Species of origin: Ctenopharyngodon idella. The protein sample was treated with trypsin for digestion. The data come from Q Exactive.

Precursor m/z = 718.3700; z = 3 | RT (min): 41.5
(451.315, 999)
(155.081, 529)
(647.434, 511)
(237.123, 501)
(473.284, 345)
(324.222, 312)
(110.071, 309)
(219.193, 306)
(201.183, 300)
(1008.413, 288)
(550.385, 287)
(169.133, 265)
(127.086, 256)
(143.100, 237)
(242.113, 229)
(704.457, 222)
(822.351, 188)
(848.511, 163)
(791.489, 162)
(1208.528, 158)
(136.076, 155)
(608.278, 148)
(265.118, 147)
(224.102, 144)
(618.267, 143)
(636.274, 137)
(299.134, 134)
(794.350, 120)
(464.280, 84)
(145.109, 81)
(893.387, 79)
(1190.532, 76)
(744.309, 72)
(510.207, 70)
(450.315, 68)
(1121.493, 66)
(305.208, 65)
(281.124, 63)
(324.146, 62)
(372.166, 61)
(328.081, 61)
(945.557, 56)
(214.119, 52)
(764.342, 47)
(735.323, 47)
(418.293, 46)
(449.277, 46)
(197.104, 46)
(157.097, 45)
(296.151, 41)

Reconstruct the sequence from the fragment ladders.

The precursor's neutral mass is 2152.088 Da, given m/z 718.3700 and charge 3+.

y series from the C-terminal end, starting value H2O + H+ (19.018):
y1 451.315: +432.297 = K(+304.21)
y2 550.385: +99.070 = V
y3 647.434: +97.049 = P
y4 704.457: +57.023 = G
y5 791.489: +87.032 = S
y6 848.511: +57.022 = G
y7 945.557: +97.046 = P
Between the last y ion and the whole peptide (MH+): 1207.54 = residues not identified by this step

b series, read from the N-terminus, beginning at a proton (1.007):
b2 265.118: +264.111 = a gap that could be T + Y
b? 636.274: +371.156 = residues not identified by this step
b? 822.351: +186.077 = W
b? 893.387: +71.036 = A
b? 1008.413: +115.026 = D
b? 1121.493: +113.080 = L/I
b? 1208.528: +87.035 = S

What the steps support is [264.111 Da][371.156 Da]WADLSPGSGPVK[iTRAQ8plex]; they leave the rest open. Any L could be I.

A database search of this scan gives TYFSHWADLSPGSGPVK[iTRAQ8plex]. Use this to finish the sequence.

264.111 Da is TY, whose residues add up to 264.111.
371.156 Da is FSH, whose residues add up to 371.159.
Calculated mass 2152.090 Da; observed 2152.088 Da.

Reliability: very strong, 99%
Peaks accounted for: immonium H at 110.071; int. PG-CO at 127.086; immonium Y at 136.076; int. PG at 155.081; int. SPG-H2O at 224.102; a2 at 237.123; int. SPG at 242.113; b2 at 265.118; int. HW-CO at 296.151; int. PGSG at 299.134; cleaved tag at 305.208; int. HW at 324.146; y3^2 at 324.222; int. FSH at 372.166; y1 at 451.315; y7-H2O^2 at 464.280; y7^2 at 473.284; int. HWAD at 510.207; y2 at 550.385; a5 at 608.278; b5-H2O at 618.267; b5 at 636.274; y3 at 647.434; y4 at 704.457; y5 at 791.489; b6 at 822.351; y6 at 848.511; b7 at 893.387; y7 at 945.557; b8 at 1008.413; b9 at 1121.493; b10-H2O at 1190.532; b10 at 1208.528